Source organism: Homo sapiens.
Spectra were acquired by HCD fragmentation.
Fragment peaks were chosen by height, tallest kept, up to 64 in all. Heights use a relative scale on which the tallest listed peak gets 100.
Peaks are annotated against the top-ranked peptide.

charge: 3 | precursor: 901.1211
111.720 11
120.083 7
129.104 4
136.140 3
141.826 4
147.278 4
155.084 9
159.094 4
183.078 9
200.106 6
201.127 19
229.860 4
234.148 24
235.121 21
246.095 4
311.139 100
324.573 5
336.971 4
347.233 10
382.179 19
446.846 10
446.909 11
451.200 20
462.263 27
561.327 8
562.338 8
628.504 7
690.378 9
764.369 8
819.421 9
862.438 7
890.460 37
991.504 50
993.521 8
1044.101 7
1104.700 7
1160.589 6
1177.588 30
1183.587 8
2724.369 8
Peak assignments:
234.148	y_2 +SK
347.233	y_3 +L
462.263	y_4 +D
561.327	y_5 +V
690.378	y_6 +E
819.421	y_7 +E
890.460	y_8 +A
991.504	y_9 +T
1177.588	y_10 +W
129.104	y_1-H2O
200.106	internal QA
201.127	internal LS
120.083	imm(F)
159.094	imm(W)
Possible identities: {"[+42.0106]-IWKMYKQAQASFWTAEEVDLSK": "good, 90%"}
Modified residues: acetylation on the N-terminus | Molecular formula: C125H185N29O36S | Calculated mass: 2700.3258 Da | Precursor mass error: +5.8 ppm | Share of listed intensity explained: 44% | Cleavages seen: 9 of 21 | Protein: Ribonucleoside-diphosphate reductase subunit M2 B (RRM2B, Q7LG56) | Position in protein: 52-73 | Taxon: Homo sapiens | Order taken from the database: I1-F12, S21-K22